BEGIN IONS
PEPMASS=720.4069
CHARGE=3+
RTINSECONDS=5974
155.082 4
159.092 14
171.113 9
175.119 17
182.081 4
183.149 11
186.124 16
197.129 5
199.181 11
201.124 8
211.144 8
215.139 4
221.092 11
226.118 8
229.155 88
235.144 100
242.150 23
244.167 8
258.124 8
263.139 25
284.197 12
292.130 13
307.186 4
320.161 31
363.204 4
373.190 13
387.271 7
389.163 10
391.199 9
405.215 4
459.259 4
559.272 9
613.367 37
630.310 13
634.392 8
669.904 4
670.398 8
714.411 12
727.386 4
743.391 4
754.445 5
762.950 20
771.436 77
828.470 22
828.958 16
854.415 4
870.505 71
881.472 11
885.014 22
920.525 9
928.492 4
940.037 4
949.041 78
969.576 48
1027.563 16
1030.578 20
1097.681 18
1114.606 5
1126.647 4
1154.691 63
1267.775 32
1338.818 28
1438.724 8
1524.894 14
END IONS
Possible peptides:
* VYGALMWALGKVVGTPEVLR (99%)
PTMs: none
Elemental formula: C101H163N25O25S
Precursor error: +0.7 ppm
Species: Homo sapiens
Marked peaks: imm. W at 159.092 | internal LG at 171.113 | y1 at 175.119 | internal GK at 186.124 | internal YG at 221.092 | a2 at 235.144 | internal GAL at 242.150 | internal WA at 258.124 | b2 at 263.139 | internal YGA at 292.130 | y5^2 at 307.186 | b3 at 320.161 | a4 at 363.204 | b4-H2O at 373.190 | y3 at 387.271 | internal MWA at 389.163 | b4 at 391.199 | internal YGAL at 405.215 | y5 at 613.367 | y12^2 at 634.392 | y13^2 at 669.904 | y6 at 714.411 | y14^2 at 762.950 | y7 at 771.436 | y15^2 at 828.470 | y8 at 870.505 | y16^2 at 885.014 | y17^2 at 920.525 | y18-H2O^2 at 940.037 | y18^2 at 949.041 | y9 at 969.576 | y19^2 at 1030.578 | y11 at 1154.691 | y12 at 1267.775 | y13 at 1338.818 | y14 at 1524.894

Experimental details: The sample originates from Homo sapiens. Conditions of this sample: material: lung tissue; clinical group: adjacent non-malignant lung tissue; method: nanoLC-MS/MS, Q Exactive Plus, data-dependent, label-free. Peptides were produced with trypsin as the protease. Fragmentation was carried out by HCD.